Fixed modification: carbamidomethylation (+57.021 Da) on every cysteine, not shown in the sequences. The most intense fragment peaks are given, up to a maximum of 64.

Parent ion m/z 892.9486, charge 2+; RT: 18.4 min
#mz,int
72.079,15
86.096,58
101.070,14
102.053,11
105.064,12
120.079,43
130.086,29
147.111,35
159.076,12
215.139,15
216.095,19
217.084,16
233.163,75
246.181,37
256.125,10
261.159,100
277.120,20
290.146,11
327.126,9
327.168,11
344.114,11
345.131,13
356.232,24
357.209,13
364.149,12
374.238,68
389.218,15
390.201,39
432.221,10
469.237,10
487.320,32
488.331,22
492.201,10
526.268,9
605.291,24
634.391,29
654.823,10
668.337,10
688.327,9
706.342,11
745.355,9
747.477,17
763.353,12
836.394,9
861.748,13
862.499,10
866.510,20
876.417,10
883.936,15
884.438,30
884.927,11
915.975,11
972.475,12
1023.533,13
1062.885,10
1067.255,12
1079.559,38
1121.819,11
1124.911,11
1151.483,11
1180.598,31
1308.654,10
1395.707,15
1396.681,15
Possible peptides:
#1 IFESQTGCDLFIQVK (0.99)
Formula: C80H125N19O25S | Intensity explained: 70% | Cleavages seen: 14 of 14
Annotation:
| m/z | ion |
|---|---|
| 72.08 | immonium V |
| 86.10 | immonium L/I |
| 101.07 | immonium Q |
| 120.08 | immonium F |
| 130.09 | y1-NH3 |
| 147.11 | y1 |
| 159.08 | internal TG |
| 216.10 | internal SQ |
| 233.16 | a2 |
| 246.18 | y2 |
| 261.16 | b2 |
| 357.21 | y3-NH3 |
| 364.15 | internal FES |
| 374.24 | y3 |
| 389.22 | internal FIQ |
| 390.20 | b3 |
| 487.32 | y4 |
| 605.29 | b5 |
| 634.39 | y5 |
| 654.82 | y11^2 |
| 688.33 | b6-H2O |
| 706.34 | b6 |
| 745.36 | b7-H2O |
| 747.48 | y6 |
| 763.35 | b7 |
| 836.39 | y14^2 |
| 862.50 | y7 |
| 883.94 | parent-H2O^2 |
| 884.44 | parent-NH3^2 |
| 1079.56 | y9 |
| 1151.48 | b10 |
| 1180.60 | y10 |
| 1308.65 | y11 |
| 1395.71 | y12 |

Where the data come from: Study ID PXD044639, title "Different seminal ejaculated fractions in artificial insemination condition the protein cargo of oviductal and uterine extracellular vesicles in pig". Species sampled: Sus scrofa domesticus. Recorded for this sample: strain: Large White x Landrace crossbred sows; time: day 6 after onset of estrus or insemination; method: Agilent 6550 Q-TOF, reversed-phase C18, positive ESI, auto MS/MS. Protease for the digest: trypsin. Note that fragmentation was by CID.